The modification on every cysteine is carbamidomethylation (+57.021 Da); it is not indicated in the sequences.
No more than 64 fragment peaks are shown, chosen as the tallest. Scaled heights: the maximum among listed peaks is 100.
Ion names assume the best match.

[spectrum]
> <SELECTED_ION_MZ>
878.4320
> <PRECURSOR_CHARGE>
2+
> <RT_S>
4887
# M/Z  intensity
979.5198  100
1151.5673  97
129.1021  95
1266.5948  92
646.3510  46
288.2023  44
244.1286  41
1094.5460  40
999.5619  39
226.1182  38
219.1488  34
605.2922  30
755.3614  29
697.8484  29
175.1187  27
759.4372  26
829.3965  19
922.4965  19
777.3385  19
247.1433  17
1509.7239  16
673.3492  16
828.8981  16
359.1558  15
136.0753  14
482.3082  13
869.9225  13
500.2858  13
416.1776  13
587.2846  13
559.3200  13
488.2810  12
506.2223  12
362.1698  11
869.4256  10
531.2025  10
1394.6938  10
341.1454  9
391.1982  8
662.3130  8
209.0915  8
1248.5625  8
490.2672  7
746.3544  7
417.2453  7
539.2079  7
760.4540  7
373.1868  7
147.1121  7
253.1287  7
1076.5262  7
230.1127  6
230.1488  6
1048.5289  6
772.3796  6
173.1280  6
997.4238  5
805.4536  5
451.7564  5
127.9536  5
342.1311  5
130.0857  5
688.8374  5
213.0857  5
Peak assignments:
288.2023: y2 +RI
482.3082: y4 +PP
805.4536: y7 +PPE
451.7564: y8^2 +P
999.5619: y9 +P
500.2858: y9^2
342.1311: b3 +[-17.0265]-QET
539.2079: b5-H2O
213.0857: a2
869.4256: parent-H2O^2
869.9225: parent-NH3^2
Shortlist:
1. [-17.0265]-QETQSAEPPPPEPPRI [0.90]
Mods: cyclisation to pyroglutamate on the N-terminus
Formula: C77H118N20O27
Monoisotopic mass: 1754.8475 Da
Precursor mass error: +1.1 ppm
Intensity explained: 13%
Bond coverage: 6 of 15
Source protein: CD99 antigen-like protein 2 (Cd99l2, Q8BIF0)
Order taken from the database: Q1-T3, Q4-E7, P10-E12, R15-I16

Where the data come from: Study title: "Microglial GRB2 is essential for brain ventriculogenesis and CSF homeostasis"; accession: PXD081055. Sample: Mus musculus. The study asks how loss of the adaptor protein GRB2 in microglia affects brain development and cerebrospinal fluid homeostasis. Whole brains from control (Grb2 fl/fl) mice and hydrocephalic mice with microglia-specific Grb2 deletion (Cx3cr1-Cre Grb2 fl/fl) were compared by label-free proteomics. The sample: material: whole brain; genotype: microglia-specific Grb2 knockout (Cx3cr1-Cre Grb2 fl/fl); health: hydrocephalus. Enzymatic digestion was performed using trypsin. The measurements used Q Exactive Plus as the mass spectrometer and HCD for fragmentation.